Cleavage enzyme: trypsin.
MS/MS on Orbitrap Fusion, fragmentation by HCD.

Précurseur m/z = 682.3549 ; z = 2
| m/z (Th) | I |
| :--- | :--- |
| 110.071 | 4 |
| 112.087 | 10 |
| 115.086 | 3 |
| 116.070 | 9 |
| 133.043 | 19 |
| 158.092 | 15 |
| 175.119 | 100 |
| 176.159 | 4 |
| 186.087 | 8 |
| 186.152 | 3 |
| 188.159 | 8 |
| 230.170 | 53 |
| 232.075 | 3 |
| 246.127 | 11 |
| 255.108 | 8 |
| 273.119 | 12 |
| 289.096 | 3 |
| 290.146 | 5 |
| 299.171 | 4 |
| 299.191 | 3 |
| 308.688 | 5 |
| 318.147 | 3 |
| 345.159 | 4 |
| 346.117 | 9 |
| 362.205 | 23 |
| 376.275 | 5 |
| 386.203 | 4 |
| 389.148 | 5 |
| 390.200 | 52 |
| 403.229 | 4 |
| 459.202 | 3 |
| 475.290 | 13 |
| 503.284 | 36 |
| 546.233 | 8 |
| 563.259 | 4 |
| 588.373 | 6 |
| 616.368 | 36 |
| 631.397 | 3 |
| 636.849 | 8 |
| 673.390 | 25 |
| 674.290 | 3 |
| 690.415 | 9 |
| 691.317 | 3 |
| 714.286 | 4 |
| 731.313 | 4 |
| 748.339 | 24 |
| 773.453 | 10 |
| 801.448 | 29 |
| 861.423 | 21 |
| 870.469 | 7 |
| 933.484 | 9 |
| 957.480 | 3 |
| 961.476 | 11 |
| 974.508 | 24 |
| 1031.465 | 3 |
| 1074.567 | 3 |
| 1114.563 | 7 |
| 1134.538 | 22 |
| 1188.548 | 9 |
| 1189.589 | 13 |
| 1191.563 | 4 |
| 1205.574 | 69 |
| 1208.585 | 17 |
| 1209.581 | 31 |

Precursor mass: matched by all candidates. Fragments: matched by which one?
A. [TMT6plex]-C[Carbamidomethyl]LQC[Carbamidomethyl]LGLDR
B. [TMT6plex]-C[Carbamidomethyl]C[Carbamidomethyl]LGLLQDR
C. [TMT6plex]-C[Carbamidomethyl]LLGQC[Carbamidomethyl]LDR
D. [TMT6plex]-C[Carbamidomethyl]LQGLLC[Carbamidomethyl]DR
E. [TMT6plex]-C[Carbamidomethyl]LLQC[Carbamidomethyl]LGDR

C fits best.

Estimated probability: 99%
Assignments:
y1	175.119
y2	290.146
y3	403.229
y4	563.259
y5	691.317
y6	748.339
y7	861.423
y8	974.508
b1	390.200
b2	503.284
b3	616.368
b4	673.390
b5	801.448
b6	961.476
b7	1074.567
b8	1189.589
y1-NH3	158.092
y2-NH3	273.119
y3-NH3	386.203
y4-NH3	546.233
y5-NH3	674.290
y6-NH3	731.313
y8-NH3	957.480
a1	362.205
a2	475.290
a3	588.373
a5	773.453
a6	933.484
int. GQ	186.087
int. QC[Carbamidomethyl]	289.096
int. LGQ	299.171
int. GQC[Carbamidomethyl]	346.117
int. C[Carbamidomethyl]LD	389.148
int. LGQC[Carbamidomethyl]	459.202
imm(R-NH3)	112.087
imm(C(cam))	133.043
cleaved tag	230.170